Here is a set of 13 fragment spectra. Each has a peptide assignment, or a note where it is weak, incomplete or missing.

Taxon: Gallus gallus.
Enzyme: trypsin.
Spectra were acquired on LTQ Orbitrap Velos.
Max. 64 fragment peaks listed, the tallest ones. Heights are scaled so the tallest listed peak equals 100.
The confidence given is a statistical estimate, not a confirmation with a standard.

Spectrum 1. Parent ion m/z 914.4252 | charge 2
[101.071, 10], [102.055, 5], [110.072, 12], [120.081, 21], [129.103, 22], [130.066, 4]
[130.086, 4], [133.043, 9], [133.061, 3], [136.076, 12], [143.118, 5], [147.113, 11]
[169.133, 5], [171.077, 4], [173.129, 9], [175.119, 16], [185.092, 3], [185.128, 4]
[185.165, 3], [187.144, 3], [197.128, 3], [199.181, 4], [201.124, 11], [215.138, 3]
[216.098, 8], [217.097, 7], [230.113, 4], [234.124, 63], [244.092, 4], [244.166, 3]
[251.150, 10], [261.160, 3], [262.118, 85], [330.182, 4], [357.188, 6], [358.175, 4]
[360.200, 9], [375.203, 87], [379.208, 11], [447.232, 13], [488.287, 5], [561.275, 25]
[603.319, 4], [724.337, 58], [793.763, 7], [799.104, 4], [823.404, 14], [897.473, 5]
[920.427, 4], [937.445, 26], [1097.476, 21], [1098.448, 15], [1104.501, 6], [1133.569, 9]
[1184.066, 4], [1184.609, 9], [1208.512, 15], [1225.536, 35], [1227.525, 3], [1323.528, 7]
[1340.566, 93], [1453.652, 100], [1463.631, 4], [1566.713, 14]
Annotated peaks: none
Matches: not identified

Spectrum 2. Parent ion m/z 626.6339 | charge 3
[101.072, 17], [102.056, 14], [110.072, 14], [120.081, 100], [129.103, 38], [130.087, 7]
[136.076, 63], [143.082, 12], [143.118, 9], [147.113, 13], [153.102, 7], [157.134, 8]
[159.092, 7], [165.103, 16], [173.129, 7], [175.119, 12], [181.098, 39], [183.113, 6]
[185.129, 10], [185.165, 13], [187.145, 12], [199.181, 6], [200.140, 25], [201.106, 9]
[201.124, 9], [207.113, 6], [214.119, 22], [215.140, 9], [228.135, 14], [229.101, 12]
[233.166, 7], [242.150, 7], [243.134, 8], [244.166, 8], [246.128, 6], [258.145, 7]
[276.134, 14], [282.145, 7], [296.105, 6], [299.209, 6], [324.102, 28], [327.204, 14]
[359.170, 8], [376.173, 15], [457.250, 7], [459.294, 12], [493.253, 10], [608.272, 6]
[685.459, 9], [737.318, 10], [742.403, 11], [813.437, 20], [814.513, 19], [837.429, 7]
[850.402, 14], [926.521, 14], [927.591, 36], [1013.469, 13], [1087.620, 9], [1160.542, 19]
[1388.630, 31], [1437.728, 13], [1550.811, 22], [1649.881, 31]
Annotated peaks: 101.07: Q immonium, 102.06: E immonium, 110.07: H immonium, 120.08: F immonium, 136.08: Y immonium, 185.13: y_1, 242.15: y_2, 276.13: b_2, 359.17: b_3-H2O, 376.17: internal PMF, 493.25: y_4, 608.27: y_5, 737.32: y_6, 850.40: y_7, 1013.47: y_8, 1160.54: y_9, 1388.63: y_11
Matches:
  FQTIPMFYIEDHNGR(+10.01): high
Precursor error: -0.4 ppm | Matched intensity: 37% | Cleavages seen: 10 of 14 | Source protein: BMS1, ribosome biosis factor (BMS1, A0A8V0YGR9) | Protein's organism: Gallus gallus

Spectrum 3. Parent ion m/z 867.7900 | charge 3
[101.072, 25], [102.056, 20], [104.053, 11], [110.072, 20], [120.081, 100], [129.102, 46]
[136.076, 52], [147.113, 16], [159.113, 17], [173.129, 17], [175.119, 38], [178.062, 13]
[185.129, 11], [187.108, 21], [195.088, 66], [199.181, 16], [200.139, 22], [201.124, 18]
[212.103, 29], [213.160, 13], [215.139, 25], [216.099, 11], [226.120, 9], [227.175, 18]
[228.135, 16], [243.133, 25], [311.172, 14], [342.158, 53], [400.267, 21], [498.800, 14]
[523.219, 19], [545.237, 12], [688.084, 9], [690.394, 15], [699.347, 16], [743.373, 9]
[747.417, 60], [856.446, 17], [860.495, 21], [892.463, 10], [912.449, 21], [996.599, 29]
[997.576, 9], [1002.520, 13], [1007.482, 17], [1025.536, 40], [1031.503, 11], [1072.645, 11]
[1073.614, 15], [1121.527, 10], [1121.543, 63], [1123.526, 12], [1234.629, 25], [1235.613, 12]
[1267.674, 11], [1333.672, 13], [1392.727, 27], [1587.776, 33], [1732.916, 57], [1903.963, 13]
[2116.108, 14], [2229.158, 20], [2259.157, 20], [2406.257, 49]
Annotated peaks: 101.07: Q immonium, 102.06: E immonium, 110.07: H immonium, 120.08: F immonium, 136.08: Y immonium, 175.12: y_1, 195.09: b_2, 342.16: b_3, 400.27: y_3, 892.46: y_7, 912.45: b_8, 1007.48: y_8, 1025.54: b_9, 1121.53: y_9, 1234.63: y_10, 1267.67: b_11, 1333.67: y_11, 1903.96: y_16, 2259.16: y_19, 2406.26: y_20
Matches:
  GHFLELSQLLEVLNDSQYNPKR isolated at M+1: high
Matched intensity: 41% | Cleavages seen: 12 of 21 | Source protein: ATP-dependent RNA helicase (DDX24, A0A8V0Z289) | Protein's organism: Gallus gallus

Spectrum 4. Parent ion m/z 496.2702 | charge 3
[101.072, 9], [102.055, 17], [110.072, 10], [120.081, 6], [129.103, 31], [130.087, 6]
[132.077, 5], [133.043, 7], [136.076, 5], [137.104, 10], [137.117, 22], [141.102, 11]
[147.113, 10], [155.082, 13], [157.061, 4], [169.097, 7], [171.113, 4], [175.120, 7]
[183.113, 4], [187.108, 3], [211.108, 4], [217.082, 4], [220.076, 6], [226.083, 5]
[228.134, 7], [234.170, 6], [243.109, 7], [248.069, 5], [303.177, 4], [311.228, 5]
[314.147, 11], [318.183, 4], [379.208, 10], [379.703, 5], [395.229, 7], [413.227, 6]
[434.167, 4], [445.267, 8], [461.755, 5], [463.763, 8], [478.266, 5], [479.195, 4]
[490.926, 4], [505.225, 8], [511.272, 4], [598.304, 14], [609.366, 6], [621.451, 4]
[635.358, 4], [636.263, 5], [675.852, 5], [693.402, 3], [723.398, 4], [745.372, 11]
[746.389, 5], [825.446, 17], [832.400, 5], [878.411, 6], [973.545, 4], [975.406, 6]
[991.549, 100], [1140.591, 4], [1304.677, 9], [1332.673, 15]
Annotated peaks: 101.07: Q immonium, 102.06: E immonium, 137.12: y_1-H2O, 318.18: y_5 2+, 395.23: b_3, 478.27: b_4-H2O, 609.37: b_5, 635.36: y_5, 723.40: b_6, 746.39: y_6-H2O, 1304.68: a_11, 1332.67: b_11
Matches:
  R(+10.01)VETLNEQR(+10.01)GEK(+8.01): low

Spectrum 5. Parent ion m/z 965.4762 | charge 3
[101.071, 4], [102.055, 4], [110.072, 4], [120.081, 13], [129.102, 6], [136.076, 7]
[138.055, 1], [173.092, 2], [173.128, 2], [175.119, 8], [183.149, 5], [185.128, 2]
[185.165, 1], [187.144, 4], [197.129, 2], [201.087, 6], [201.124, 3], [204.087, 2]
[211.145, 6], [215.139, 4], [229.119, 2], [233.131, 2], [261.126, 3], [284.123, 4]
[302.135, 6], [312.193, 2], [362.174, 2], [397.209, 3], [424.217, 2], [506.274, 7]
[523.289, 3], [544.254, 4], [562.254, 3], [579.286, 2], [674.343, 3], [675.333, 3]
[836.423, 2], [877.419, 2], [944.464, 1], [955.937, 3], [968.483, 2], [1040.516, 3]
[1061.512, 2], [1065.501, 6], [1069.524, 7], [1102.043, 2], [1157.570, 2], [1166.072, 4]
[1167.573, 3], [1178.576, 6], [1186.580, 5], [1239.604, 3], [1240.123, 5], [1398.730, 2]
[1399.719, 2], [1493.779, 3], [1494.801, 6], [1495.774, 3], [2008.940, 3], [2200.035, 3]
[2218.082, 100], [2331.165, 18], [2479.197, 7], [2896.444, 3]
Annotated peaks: 101.07: Q immonium, 102.06: E immonium, 120.08: F immonium, 173.09: a_2, 175.12: y_1, 183.15: internal LP-CO, 187.14: internal TL-CO, 197.13: internal TL-H2O, 201.09: b_2, 211.15: internal LP, 215.14: internal TL, 233.13: internal LM(+15.99)-CO, 261.13: internal LM(+15.99), 284.12: b_3-H2O, 302.14: b_3, 362.17: internal TLM(+15.99), 397.21: b_4-H2O, 562.25: b_5, 579.29: y_4, 675.33: b_6, 836.42: y_6, 1065.50: y_9, 1157.57: b_21 2+, 1178.58: y_10, 1239.60: y_21 2+, 2218.08: y_19, 2331.17: y_20
Matches:
  AETLM(+15.99)LPLVDQLENMLGGDEKFQER isolated at M+2: fairly high
Matched intensity: 64% | Cleavages seen: 10 of 24 | Source protein: HEAT repeat-containing protein 1 (HEATR1, A0A8V0Y8Z0) | Protein's organism: Gallus gallus

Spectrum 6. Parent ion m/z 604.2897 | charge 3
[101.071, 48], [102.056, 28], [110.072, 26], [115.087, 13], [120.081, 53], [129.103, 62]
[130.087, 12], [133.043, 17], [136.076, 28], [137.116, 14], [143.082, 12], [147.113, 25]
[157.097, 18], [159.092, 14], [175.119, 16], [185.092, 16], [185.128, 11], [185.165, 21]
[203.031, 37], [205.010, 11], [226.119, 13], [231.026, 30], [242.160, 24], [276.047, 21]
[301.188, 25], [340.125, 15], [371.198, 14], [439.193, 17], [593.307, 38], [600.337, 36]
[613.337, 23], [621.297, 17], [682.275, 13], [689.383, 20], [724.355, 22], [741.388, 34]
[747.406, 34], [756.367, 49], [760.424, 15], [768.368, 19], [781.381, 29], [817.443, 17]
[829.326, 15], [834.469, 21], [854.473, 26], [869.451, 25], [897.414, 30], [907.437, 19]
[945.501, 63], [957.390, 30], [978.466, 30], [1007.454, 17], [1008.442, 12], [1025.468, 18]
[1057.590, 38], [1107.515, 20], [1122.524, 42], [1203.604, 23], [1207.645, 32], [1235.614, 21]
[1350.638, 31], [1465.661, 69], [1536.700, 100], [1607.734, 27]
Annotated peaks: 101.07: Q immonium, 102.06: E immonium, 110.07: H immonium, 137.12: y_1-H2O, 242.16: y_2, 340.13: b_3, 371.20: y_3, 439.19: b_4, 682.28: b_7-H2O, 724.36: y_6-NH3, 741.39: y_6, 829.33: b_8, 854.47: y_7, 957.39: b_9
Matches:
  DSHVSSSEQLQELESK(+8.01): high
Precursor error: +0.0 ppm | Matched intensity: 19% | Cleavages seen: 7 of 15 | Source protein: Cytoskeleton associated protein 2 (CKAP2, A0A8V0XFY2) | Protein's organism: Gallus gallus

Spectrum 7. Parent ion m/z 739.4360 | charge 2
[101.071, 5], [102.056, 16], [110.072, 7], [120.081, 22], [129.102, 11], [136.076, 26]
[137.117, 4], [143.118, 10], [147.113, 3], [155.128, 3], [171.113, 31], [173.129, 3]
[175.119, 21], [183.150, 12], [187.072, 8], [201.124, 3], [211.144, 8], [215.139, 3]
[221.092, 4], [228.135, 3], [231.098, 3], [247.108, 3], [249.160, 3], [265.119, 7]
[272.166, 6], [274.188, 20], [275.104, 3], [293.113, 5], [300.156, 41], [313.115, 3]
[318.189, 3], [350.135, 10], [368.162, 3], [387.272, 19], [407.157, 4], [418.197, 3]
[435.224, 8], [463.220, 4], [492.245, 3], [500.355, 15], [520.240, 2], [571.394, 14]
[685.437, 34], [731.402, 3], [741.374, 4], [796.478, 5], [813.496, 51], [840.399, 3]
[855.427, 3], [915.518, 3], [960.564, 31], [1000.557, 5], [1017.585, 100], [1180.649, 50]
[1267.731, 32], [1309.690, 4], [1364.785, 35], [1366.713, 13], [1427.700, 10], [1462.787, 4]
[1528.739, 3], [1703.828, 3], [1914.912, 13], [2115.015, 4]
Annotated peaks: 110.07: H immonium, 136.08: Y immonium, 137.12: y_1-H2O, 155.13: y_1, 183.15: a_2, 211.14: b_2, 318.19: y_2, 813.50: b_8, 915.52: y_7, 1267.73: y_11, 1364.79: y_12
Matches:
  LPPAALHLIAYYK(+8.01): fairly high
Precursor error: -0.7 ppm | Matched intensity: 23% | Cleavages seen: 6 of 12 | Source protein: Tyrosine-protein kinase BAZ1B (BAZ1B, A0A8V1AMK9) | Protein's organism: Gallus gallus

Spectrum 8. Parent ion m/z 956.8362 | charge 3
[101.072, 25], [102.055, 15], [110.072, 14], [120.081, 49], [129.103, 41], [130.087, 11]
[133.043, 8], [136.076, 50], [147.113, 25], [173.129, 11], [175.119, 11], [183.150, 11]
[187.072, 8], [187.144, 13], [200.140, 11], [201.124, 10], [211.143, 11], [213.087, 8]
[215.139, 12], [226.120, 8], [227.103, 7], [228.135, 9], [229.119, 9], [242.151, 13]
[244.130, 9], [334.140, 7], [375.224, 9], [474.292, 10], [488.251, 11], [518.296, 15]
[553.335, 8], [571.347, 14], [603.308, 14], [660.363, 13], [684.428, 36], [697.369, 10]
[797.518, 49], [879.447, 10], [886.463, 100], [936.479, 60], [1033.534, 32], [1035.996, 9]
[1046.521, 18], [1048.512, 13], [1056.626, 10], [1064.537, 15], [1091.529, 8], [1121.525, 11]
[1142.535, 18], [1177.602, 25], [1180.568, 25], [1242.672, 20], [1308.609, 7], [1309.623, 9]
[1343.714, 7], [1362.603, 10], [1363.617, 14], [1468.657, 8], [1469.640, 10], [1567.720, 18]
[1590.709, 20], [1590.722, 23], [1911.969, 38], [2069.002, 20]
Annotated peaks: 101.07: Q immonium, 102.06: E immonium, 120.08: F immonium, 129.10: y_1-H2O, 130.09: y_1-NH3, 133.04: C(cam) immonium, 136.08: Y immonium, 147.11: y_1, 183.15: internal LP-CO, 187.14: a_2, 200.14: internal NL-CO, 201.12: internal ID-CO, 211.14: internal LP, 215.14: b_2, 227.10: internal PE, 228.14: internal NL, 229.12: internal ID, 244.13: internal DK, 488.25: internal PLYN, 518.30: y_5, 553.34: b_5-H2O, 571.35: b_5, 660.36: y_7, 684.43: b_6, 797.52: b_7, 886.46: y_9, 1033.53: y_10, 1091.53: y_19 2+, 1180.57: y_11, 1308.61: y_12, 1309.62: y_12 13C, 1468.66: y_13, 2069.00: y_18
Matches:
  TIDKLILPLYNLC(+57.02)QM(+15.99)FPEAASGNIK isolated at M+3: fairly high
Matched intensity: 59% | Cleavages seen: 12 of 24 | Source protein: NOP14 nucleolar protein (NOP14, A0A8V0Z2J9) | Protein's organism: Gallus gallus

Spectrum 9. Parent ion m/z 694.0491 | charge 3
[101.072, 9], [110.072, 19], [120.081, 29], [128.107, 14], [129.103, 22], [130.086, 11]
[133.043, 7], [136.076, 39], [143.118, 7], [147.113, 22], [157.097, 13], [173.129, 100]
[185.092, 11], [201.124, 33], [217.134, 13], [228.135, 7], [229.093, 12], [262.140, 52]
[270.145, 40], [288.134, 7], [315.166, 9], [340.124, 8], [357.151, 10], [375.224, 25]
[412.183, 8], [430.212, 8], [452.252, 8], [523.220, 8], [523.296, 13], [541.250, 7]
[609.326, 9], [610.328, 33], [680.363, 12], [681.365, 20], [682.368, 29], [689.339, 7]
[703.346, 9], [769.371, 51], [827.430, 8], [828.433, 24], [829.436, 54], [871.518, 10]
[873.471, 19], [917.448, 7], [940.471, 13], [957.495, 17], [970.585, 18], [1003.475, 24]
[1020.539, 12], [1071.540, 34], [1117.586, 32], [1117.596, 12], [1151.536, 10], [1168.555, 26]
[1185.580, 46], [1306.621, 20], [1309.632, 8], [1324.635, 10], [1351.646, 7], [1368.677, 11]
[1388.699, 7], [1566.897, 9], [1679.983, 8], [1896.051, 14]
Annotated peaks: 101.07: Q immonium, 110.07: H immonium, 120.08: F immonium, 157.10: a_2, 185.09: b_2, 871.52: y_7, 970.59: y_8, 1566.90: y_13, 1679.98: y_14, 1896.05: y_16
Matches:
  SPSELFAQHIVTIVHHVR(+10.01): very low

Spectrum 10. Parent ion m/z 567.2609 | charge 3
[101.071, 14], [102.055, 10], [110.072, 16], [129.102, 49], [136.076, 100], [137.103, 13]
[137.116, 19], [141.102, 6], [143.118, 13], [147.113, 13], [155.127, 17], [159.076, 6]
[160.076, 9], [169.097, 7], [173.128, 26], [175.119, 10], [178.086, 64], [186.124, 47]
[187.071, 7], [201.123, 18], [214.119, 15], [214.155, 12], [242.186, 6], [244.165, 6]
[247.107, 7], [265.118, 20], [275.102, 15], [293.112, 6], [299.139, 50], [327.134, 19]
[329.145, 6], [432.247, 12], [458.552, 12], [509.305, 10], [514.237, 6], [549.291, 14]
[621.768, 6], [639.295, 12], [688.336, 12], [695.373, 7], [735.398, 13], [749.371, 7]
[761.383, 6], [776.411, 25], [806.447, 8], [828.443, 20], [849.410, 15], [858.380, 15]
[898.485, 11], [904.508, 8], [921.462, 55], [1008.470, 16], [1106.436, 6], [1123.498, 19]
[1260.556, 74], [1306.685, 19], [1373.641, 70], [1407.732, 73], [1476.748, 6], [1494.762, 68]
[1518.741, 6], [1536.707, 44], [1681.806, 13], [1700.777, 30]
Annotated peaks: 102.06: E immonium, 110.07: H immonium, 136.08: Y immonium, 137.12: y_1-H2O, 155.13: y_1, 299.14: a_2, 327.13: b_2, 458.55: y_12 3+, 1008.47: y_9, 1123.50: y_10, 1260.56: y_11, 1373.64: y_12, 1536.71: y_13
Matches:
  YYLHDDR(+10.01)EGEGAEK(+8.01): medium

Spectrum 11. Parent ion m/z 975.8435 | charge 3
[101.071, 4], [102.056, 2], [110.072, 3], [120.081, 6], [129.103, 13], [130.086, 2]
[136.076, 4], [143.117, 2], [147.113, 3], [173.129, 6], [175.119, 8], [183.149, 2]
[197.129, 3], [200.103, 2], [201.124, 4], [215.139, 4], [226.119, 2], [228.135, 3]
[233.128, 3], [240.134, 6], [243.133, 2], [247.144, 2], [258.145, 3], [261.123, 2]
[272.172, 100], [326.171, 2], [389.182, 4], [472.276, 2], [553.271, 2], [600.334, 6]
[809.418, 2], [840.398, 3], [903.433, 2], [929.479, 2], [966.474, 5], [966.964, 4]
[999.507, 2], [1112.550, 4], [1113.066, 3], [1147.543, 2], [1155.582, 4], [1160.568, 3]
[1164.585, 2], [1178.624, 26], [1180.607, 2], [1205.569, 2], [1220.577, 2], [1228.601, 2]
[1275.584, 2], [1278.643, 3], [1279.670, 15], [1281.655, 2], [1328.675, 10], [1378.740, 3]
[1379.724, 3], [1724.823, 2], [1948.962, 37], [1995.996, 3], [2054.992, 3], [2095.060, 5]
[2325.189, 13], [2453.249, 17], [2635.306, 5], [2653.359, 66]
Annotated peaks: 101.07: Q immonium, 102.06: E immonium, 173.13: internal LS-CO, 175.12: y_1, 197.13: b_2-H2O, 201.12: internal LS, 215.14: b_2, 226.12: internal PQ, 228.14: internal VQ, 240.13: internal EK-H2O, 243.13: internal EL, 258.15: internal EK, 272.17: y_2, 326.17: b_3-H2O, 472.28: b_4, 600.33: b_5, 2325.19: y_21, 2453.25: y_22, 2653.36: b_24
Matches:
  ITEKQTEVQTALSELSGRPMPQLDPR isolated at M+1: fairly high
Matched intensity: 54% | Cleavages seen: 5 of 25 | Source protein: Bystin like (BYSL, A0A8V1A650) | Protein's organism: Gallus gallus

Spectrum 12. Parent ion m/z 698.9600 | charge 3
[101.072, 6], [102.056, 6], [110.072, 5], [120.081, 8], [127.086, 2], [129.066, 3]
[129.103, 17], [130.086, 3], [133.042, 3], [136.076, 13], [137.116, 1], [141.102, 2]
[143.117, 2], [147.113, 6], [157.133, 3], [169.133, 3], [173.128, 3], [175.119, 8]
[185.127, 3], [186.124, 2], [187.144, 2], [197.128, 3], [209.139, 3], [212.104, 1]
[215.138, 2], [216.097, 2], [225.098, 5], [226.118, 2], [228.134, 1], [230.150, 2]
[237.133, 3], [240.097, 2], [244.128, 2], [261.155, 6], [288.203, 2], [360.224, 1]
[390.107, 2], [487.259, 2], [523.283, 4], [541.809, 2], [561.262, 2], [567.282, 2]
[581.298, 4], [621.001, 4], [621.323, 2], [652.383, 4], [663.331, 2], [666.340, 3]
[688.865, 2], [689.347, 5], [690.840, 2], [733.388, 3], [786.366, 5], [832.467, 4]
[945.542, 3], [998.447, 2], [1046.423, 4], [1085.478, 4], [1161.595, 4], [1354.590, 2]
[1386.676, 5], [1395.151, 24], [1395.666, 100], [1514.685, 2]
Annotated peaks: 101.07: Q immonium, 102.06: E immonium, 129.10: y_1-H2O, 130.09: y_1-NH3, 133.04: C(cam) immonium, 136.08: Y immonium, 147.11: y_1, 244.13: y_2-NH3, 261.16: y_2, 360.22: y_3, 390.11: b_3, 523.28: y_4
Matches:
  NC(+57.02)DYQQEADSSC(+57.02)IYVNK isolated at M+1: fairly high
Matched intensity: 20% | Cleavages seen: 5 of 16 | Source protein: RNA polymerase II subunit I (POLR2I, A0A8V0XDJ8) | Protein's organism: Gallus gallus

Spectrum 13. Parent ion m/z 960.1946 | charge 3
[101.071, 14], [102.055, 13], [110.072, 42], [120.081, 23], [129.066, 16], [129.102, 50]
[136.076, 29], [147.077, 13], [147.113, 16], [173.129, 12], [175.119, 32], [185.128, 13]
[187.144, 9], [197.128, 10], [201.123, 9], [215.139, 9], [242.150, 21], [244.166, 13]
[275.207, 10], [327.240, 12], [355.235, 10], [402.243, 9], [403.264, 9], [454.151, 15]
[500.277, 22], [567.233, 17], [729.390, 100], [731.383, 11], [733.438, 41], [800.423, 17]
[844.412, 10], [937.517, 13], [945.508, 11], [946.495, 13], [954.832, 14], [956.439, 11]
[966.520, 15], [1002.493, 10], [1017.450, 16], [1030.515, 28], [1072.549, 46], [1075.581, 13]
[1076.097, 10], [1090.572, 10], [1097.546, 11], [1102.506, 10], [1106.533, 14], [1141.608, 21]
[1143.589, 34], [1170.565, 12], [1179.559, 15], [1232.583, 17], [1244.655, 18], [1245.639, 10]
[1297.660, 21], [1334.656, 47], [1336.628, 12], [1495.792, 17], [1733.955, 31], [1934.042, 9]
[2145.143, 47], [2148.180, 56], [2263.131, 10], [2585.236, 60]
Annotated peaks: 101.07: Q immonium, 110.07: H immonium, 129.10: y_1-H2O, 147.11: y_1, 185.13: b_2, 242.15: b_3, 275.21: y_2, 327.24: a_4, 355.24: b_4, 403.26: y_3, 500.28: y_4-H2O, 729.39: y_6, 733.44: b_7, 844.41: y_7, 945.51: b_9, 966.52: y_17 2+, 1030.52: y_9, 1143.59: y_10, 1244.66: y_11, 1733.96: b_16, 2148.18: b_20
Matches:
  LAGLLQHPDPIIINHTISVDPNDQKK isolated at M+2: fairly high
Matched intensity: 43% | Cleavages seen: 13 of 25 | Source protein: SWI/SNF related BAF chromatin remodeling complex subunit D2 (SMARCD2, A0A8V1A5P7) | Protein's organism: Gallus gallus